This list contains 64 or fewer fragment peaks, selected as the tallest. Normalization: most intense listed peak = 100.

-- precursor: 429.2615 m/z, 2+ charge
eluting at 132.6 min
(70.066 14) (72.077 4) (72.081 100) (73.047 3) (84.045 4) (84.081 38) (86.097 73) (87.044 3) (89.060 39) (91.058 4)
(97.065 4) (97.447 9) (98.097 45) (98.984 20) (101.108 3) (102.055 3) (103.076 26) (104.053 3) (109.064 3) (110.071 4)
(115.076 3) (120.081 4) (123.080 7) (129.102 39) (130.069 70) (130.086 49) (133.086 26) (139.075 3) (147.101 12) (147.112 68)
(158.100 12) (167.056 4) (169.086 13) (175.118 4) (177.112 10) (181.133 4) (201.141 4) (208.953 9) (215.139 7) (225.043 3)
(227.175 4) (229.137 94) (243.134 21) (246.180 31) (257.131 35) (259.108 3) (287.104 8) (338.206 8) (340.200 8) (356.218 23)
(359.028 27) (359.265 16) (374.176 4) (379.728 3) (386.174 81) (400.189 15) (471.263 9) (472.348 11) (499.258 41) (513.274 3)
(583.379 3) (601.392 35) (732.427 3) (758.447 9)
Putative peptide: [Delta:H(2)C(2)]-VMELLVK (80%)
Fragment matches: imm V 72.081 | imm E-H2O 84.045 | imm K-NH3 84.081 | imm L/I 86.097 | a1 98.097 | imm K 101.108 | imm E 102.055 | imm M 104.053 | y1-H2O 129.102 | y1-NH3 130.086 | y1 147.112 | int EL-CO 215.139 | int LL 227.175 | a2 229.137 | int EL 243.134 | y2 246.180 | b2 257.131 | int ELL-H2O 338.206 | int ELL 356.218 | y3 359.265 | int MEL 374.176 | b3 386.174 | a4 471.263 | y4 472.348 | b4 499.258 | y5-H2O 583.379 | y5 601.392 | y6 732.427

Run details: Sampled organism(s): Mus musculus. Digestion enzyme: trypsin. Instrument: Q Exactive Plus (fragmentation by HCD).